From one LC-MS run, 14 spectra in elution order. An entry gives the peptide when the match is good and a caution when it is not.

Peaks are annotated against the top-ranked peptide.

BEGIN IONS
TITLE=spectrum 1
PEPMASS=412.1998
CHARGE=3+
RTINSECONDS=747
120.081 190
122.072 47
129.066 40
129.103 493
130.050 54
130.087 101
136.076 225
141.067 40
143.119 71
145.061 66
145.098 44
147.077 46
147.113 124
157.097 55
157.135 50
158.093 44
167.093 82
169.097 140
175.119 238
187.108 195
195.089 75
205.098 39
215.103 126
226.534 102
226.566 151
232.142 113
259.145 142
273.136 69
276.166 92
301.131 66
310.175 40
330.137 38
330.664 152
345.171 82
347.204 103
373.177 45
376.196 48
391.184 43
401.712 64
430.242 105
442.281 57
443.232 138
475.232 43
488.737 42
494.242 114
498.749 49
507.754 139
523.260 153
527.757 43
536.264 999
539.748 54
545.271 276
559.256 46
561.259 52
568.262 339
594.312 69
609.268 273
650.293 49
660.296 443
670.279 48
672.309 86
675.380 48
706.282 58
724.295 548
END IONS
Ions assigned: 175.12 y1 +R, 232.14 y2 +G, 259.15 y4 2+ +RE, 345.17 y6 2+ +GD, 401.71 y7 2+ +I, 475.23 y8 2+ +M[Oxidation], 539.75 y9 2+ +E, 568.26 y10 2+ +G, 157.10 b2 +VG, 158.09 y1-NH3, 672.31 y6-NH3, 443.23 y8-CH4SO 2+, 507.75 y9-CH4SO 2+, 536.26 y10-CH4SO 2+, 559.26 y10-H2O 2+, 129.10 a2
Candidate: VGEM[Oxidation]IGDREGR (99%)
Mods: oxidation on M4 | Share of listed intensity explained: 37% | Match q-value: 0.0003 | Measured neutral mass: 1233.578 Da
Apparently also in the isolation window: VDDM[Oxidation]ATR, charge 2, m/z 412.18; its peaks: 215.10 b2, 276.17 y2, 347.20 y3, 494.24 y4, 609.27 y5, 724.30 y6

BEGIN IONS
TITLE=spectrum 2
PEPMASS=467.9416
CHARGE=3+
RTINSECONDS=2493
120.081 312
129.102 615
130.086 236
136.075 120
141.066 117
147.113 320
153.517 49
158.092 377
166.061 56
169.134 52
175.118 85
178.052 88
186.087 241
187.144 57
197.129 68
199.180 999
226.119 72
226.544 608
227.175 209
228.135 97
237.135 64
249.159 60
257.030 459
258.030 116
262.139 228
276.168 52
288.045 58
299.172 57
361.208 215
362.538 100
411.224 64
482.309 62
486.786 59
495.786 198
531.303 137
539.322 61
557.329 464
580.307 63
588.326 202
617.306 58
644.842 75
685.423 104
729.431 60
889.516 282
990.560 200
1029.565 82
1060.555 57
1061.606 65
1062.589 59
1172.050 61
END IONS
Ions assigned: 147.11 y1 +K, 262.14 y2 +D, 361.21 y3 +V, 557.33 y5 +PV, 685.42 y6 +K, 889.52 y8 +GF, 990.56 y9 +T, 495.79 y9 2+, 1061.61 y10 +A, 531.30 y10 2+, 588.33 y11 2+ +N, 227.18 b2 +LI, 129.10 y1-H2O, 130.09 y1-NH3, 539.32 y5-H2O, 199.18 a2, 158.09 NA-CO internal, 169.13 PV-CO internal, 186.09 NA internal, 197.13 PV internal, 228.14 IN internal, 276.17 FK internal, 299.17 INA internal, 411.22 PVVD internal, 120.08 imm F
Candidate: LINATGFKPVVDK (99%)
Mods: none | Share of listed intensity explained: 68% | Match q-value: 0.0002 | Measured neutral mass: 1400.803 Da

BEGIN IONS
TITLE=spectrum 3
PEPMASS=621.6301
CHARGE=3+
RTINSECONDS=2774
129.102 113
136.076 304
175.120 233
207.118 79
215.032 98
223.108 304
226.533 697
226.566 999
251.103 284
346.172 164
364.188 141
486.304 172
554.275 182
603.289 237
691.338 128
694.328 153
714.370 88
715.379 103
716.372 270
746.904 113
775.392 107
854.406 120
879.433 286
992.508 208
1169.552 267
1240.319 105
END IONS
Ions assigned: 175.12 y1 +R, 554.28 y4 +MFT, 691.34 y5 +H, 346.17 y5 2+, 854.41 y6 +Y, 1169.55 y9 +PFA, 694.33 b6, 879.43 y14-H2O 2+, 136.08 imm Y
Candidate: SNHQQVPFAYHMFTR (90%)
Mods: none | Share of listed intensity explained: 31% | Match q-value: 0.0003 | Measured neutral mass: 1861.868 Da

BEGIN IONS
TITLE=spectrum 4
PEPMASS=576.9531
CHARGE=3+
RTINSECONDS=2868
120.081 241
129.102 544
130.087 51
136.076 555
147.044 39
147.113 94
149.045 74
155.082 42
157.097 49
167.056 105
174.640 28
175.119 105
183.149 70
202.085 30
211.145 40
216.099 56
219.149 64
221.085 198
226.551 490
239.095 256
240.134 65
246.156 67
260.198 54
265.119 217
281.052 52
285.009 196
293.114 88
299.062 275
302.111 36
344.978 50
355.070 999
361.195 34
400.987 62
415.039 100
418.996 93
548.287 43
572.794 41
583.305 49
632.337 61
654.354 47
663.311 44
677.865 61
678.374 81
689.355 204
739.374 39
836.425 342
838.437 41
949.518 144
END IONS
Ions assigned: 175.12 y1 +R, 246.16 y2 +A, 632.34 y6, 689.36 y7 +G, 836.43 y8 +F, 949.52 y9 +L, 654.35 y12 2+ +TEK, 293.11 b2 +YE, 265.12 a2, 120.08 imm F, 136.08 imm Y
Candidate: YEETEKLFGGSIEAR (50%) / YEETEKIFGGSIEAR (50%)
These differ only by I and L, which have the same mass.
Measured neutral mass: 1727.837 Da

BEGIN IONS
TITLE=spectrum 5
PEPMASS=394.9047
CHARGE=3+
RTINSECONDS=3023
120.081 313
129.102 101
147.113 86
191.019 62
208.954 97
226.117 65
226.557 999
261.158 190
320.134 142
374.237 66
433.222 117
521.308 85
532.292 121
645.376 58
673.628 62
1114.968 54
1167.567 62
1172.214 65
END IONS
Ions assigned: 147.11 y1 +K, 261.16 y2 +N, 374.24 y3 +L, 521.31 y4 +F, 129.10 y1-H2O, 320.13 b3-NH3, 433.22 b4-NH3, 532.29 b5-NH3, 645.38 b6-NH3, 120.08 imm F
Candidate: QAHLVLFLNK (90%)
Mods: none | Share of listed intensity explained: 47% | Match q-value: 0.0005 | Measured neutral mass: 1181.692 Da

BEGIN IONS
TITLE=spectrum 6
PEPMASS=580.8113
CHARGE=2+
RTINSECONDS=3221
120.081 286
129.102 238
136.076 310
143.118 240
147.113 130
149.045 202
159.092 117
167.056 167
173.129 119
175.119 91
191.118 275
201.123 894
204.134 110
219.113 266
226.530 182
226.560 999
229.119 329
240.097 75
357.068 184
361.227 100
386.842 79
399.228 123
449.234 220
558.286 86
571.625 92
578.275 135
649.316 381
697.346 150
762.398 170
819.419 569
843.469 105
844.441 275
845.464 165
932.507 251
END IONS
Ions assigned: 147.11 y1 +K, 204.13 y2 +G, 449.23 y5 +TGS, 578.28 y6 +E, 649.32 y7 +A, 762.40 y8 +I, 819.42 y9 +G, 932.51 y10 +I, 229.12 b2 +DI, 399.23 b4 +IG, 129.10 y1-H2O, 201.12 a2
Candidate: DIIGIAETGSGK (99%)
Mods: none | Share of listed intensity explained: 44% | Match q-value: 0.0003 | Measured neutral mass: 1159.608 Da

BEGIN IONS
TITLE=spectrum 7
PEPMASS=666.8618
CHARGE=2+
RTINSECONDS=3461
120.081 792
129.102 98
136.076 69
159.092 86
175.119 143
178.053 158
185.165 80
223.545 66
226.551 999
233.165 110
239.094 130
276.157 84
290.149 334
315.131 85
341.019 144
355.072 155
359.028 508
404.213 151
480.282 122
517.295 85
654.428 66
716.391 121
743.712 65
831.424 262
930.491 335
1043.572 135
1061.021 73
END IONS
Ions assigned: 276.16 y2 +EK, 404.21 y3 +Q, 517.30 y4 +I, 716.39 y6 +QA, 831.42 y7 +D, 930.49 y8 +V, 1043.57 y9 +L, 290.15 b3 +AAF, 129.10 y1-H2O, 315.13 DQA internal, 120.08 imm F
Candidate: AAFLVDQAIQEK (99%)
Mods: none | Share of listed intensity explained: 45% | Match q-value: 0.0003 | Measured neutral mass: 1331.709 Da

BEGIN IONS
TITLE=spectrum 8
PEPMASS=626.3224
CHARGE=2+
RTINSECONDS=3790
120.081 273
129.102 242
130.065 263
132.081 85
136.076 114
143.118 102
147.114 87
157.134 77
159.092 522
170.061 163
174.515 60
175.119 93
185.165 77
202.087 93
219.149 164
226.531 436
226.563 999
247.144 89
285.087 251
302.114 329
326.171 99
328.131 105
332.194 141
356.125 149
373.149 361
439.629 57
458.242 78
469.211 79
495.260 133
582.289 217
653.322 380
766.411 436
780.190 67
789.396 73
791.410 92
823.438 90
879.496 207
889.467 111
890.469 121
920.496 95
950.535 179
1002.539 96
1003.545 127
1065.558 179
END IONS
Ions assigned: 147.11 y1 +K, 332.19 y3 +GQ, 495.26 y4 +Y, 582.29 y5 +S, 653.32 y6 +A, 766.41 y7 +L, 879.50 y8 +L, 950.54 y9 +A, 1065.56 y10 +D, 302.11 b2 +WD, 373.15 b3 +A, 129.10 y1-H2O, 136.08 imm Y, 159.09 imm W
Candidate: WDALLASYGQK (99%)
Mods: none | Share of listed intensity explained: 43% | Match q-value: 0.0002 | Measured neutral mass: 1250.630 Da

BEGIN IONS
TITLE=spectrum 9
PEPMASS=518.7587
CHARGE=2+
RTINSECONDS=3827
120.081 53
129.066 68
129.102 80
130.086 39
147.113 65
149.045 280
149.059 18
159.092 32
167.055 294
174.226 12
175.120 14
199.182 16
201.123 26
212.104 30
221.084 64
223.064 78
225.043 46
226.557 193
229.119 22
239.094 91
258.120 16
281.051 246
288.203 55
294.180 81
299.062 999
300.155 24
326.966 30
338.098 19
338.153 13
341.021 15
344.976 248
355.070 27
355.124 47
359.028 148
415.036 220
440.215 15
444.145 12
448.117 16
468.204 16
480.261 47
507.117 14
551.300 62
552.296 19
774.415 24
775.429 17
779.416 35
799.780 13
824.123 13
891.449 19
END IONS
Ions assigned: 147.11 y1 +K, 294.18 y2 +F, 480.26 y3 +W, 551.30 y4 +A, 779.42 y6 +DL, 129.10 y1-H2O, 130.09 y1-NH3, 355.12 b3-H2O, 468.20 b4-H2O, 120.08 imm F, 159.09 imm W
Candidate: EQDLAWFK (90%)
Mods: none | Share of listed intensity explained: 14% | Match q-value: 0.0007 | Measured neutral mass: 1035.503 Da

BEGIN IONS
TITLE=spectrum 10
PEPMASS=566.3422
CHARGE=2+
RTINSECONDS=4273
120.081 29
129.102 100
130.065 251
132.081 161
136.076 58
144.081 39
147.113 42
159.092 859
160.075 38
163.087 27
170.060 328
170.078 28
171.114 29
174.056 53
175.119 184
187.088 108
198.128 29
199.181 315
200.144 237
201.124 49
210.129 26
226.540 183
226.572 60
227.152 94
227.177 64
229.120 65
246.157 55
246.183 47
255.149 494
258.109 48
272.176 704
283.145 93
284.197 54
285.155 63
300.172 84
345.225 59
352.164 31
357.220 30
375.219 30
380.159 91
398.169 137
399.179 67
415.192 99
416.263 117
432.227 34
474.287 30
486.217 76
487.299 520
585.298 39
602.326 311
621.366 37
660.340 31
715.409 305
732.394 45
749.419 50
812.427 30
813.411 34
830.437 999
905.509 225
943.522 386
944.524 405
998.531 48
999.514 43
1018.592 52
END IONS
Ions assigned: 147.11 y1 +K, 246.18 y2 +V, 375.22 y3 +E, 474.29 y4 +V, 621.37 y5 +F, 749.42 y6 +Q, 905.51 y8 +GV, 1018.59 y9 +L, 227.18 b2 +LL, 284.20 b3 +G, 129.10 y1-H2O, 357.22 y3-H2O, 732.39 y6-NH3, 199.18 a2, 120.08 imm F
Candidate: LLGVQFVEVK (90%)
Mods: none | Share of listed intensity explained: 12% | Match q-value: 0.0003 | Measured neutral mass: 1130.670 Da
Apparently also in the isolation window: WLDLDAAVAR, charge 2, m/z 565.30; its peaks: 175.12 y1, 246.16 y2, 300.17 b2, 345.23 y3, 416.26 y4, 487.30 y5, 602.33 y6, 715.41 y7, 830.44 y8, 943.52 y9

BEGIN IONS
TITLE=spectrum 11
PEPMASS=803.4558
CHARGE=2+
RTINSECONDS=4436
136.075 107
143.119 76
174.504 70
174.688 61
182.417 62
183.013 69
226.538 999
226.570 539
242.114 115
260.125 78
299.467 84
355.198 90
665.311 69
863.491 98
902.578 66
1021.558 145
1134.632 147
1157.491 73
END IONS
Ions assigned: 863.49 y8, 1021.56 y10 +SA, 1134.63 y11 +L, 260.13 b3 +TAS, 242.11 b3-H2O, 355.20 b4-H2O
Candidate: TASIVLSATQSIISSK (90%)
Mods: none | Share of listed intensity explained: 23% | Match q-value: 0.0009 | Measured neutral mass: 1604.897 Da

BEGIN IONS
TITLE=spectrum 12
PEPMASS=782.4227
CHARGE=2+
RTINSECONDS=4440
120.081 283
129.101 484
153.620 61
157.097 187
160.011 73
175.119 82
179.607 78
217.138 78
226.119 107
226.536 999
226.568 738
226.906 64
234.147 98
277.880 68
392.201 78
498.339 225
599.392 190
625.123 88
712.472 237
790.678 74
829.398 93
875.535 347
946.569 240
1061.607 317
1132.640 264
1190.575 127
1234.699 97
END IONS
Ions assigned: 175.12 y1 +R, 498.34 y4 +PIL, 599.39 y5 +T, 712.47 y6 +L, 875.54 y7 +Y, 946.57 y8 +A, 1061.61 y9 +D, 1132.64 y10 +A, 157.10 b2 +GV, 226.12 b3-H2O, 129.10 a2
Candidate: GVSSTADAYLTPILR (99%)
Mods: none | Share of listed intensity explained: 46% | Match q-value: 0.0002 | Measured neutral mass: 1562.831 Da

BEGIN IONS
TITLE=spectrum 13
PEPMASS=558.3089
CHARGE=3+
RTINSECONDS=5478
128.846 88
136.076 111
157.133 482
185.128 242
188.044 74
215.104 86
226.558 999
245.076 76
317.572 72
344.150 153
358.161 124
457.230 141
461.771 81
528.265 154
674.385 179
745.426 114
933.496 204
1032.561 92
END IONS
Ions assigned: 674.39 y6, 745.43 y7 +A, 933.50 y9 +ST, 1032.56 y10 +V, 185.13 b2 +AI, 528.27 b5 +VDE, 157.13 a2, 215.10 VD internal, 245.08 DE internal, 358.16 DEL internal, 457.23 IVDE internal
Candidate: AIVDELVSTAAQSLQK (90%)
Mods: none | Share of listed intensity explained: 55% | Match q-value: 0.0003 | Measured neutral mass: 1671.905 Da

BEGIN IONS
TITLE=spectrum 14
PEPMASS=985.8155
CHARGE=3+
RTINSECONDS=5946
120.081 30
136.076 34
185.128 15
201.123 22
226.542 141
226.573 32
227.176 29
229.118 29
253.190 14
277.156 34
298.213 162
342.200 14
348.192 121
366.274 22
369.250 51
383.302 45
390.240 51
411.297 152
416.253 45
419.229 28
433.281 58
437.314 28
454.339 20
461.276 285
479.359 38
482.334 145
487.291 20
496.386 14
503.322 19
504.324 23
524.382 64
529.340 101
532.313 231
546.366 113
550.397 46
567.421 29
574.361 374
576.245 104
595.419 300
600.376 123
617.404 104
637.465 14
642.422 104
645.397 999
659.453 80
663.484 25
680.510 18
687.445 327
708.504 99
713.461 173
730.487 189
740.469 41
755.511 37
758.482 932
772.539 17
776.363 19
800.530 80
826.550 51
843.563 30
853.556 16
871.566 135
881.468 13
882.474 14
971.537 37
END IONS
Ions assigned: 576.25 y5, 776.36 y7 +SI, 229.12 b2 +DL, 342.20 b3 +I, 201.12 a2, 136.08 imm Y
Candidate: DLIADSIEAVTLAQYYDANISIPGC[Carbamidomethyl]DK (60%)
Measured neutral mass: 2954.425 Da

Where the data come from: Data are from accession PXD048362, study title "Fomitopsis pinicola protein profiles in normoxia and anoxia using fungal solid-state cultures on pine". Sample organism: Fomitopsis pinicola. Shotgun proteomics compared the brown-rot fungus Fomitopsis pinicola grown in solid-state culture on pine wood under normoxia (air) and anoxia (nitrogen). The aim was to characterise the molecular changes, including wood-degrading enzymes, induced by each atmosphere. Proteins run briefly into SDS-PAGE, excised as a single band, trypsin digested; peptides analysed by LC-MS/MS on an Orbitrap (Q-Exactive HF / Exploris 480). The peptides result from digestion with trypsin. Acquisition instrument: Orbitrap Exploris 480.